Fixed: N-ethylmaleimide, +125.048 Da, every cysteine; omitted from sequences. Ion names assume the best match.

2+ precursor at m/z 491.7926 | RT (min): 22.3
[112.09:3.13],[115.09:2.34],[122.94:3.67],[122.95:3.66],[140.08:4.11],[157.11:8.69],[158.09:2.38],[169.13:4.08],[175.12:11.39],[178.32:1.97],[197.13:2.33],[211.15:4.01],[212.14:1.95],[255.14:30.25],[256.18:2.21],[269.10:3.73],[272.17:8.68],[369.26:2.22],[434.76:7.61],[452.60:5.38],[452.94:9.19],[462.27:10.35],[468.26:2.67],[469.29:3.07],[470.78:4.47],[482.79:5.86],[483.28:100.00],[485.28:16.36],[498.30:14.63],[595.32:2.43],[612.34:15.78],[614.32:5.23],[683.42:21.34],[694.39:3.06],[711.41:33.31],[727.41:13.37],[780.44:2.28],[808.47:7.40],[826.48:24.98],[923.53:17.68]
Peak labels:
* 175.12 = y1
* 272.17 = y2
* 485.28 = y4
* 614.32 = y5
* 727.41 = y6
* 826.48 = y7
* 256.18 = b2
* 369.26 = b3
* 498.30 = b4
* 612.34 = b5
* 711.41 = b6
* 808.47 = b7
* 157.11 = y1-H2O
* 158.09 = y1-NH3
* 255.14 = y2-NH3
* 468.26 = y4-NH3
* 595.32 = b5-NH3
* 694.39 = b6-NH3
* 683.42 = a6
* 482.79 = parent-H2O++
* 483.28 = parent-NH3++
* 169.13 = VP-CO internal
* 197.13 = VP internal
* 112.09 = imm R-NH3
Top hit: RVIENVPR
Probability correct: 99%
PTMs: none
Elemental formula: C42H75N15O12
Monoisotopic mass: 981.5720 Da
Error: -1.3 ppm
Explained intensity: 80%
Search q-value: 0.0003
Neutral mass: 981.571 Da
Order taken from the database: none

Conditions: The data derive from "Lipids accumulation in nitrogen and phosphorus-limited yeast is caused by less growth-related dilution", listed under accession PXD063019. Organisms in this study: Yarrowia lipolytica and Rhodotorula toruloides. Sample conditions: strain: IFO0880; material: cells; method: label-free data-dependent acquisition, Orbitrap Fusion Lumos. Cleavage enzyme: trypsin. Precursors were fragmented using HCD.